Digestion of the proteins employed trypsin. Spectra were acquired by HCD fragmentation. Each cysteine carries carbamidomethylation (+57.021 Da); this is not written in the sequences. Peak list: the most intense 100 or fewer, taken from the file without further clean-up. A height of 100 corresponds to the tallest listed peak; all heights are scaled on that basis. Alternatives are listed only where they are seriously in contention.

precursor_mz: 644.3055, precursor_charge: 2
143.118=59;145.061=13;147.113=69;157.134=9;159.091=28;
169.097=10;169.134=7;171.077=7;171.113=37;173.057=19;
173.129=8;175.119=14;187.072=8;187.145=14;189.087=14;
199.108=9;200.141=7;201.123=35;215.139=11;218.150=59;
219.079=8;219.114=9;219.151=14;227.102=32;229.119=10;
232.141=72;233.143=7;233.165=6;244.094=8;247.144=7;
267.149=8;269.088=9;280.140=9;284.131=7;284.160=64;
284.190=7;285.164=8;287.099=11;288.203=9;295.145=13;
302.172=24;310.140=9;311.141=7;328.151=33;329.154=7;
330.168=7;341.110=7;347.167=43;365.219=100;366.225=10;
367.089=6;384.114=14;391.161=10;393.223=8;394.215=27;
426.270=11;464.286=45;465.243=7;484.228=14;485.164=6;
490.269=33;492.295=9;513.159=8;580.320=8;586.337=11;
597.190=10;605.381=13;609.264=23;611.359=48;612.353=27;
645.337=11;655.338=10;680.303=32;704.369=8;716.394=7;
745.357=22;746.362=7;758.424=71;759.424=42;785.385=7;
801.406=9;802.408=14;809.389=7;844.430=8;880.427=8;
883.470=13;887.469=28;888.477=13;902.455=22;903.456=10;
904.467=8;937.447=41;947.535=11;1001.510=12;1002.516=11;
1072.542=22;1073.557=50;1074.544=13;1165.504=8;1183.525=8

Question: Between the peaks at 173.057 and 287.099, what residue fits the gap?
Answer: That is a gap of 114.042, so it matches asparagine (N) (residue mass 114.043).

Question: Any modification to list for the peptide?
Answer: No, none.

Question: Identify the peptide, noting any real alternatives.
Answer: DGNNEFFVFAK (confident, 99%)

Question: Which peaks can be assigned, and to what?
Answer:
147.113: y1
218.150: y2
365.219: y3
464.286: y4
611.359: y5
758.424: y6
887.469: y7
1001.510: y8
173.057: b2
287.099: b3
200.141: y2-H2O
201.123: y2-NH3
269.088: b3-H2O
384.114: b4-NH3
513.159: b5-NH3
145.061: a2
391.161: internal-NEF
394.215: internal-FFV
219.151: y2 M+1
366.225: y3 M+1
759.424: y6 M+1
888.477: y7 M+1
1002.516: y8 M+1
Likely interfering peptide: AHAIVLYDIGSLAFDDGR, 3+, precursor 645.00. Ions: y1 175.119, y2 232.141, b3 280.140, y3 347.167, b4 393.223, b5 492.295, b6 605.381, y5 609.264, y6 680.303, b8 883.470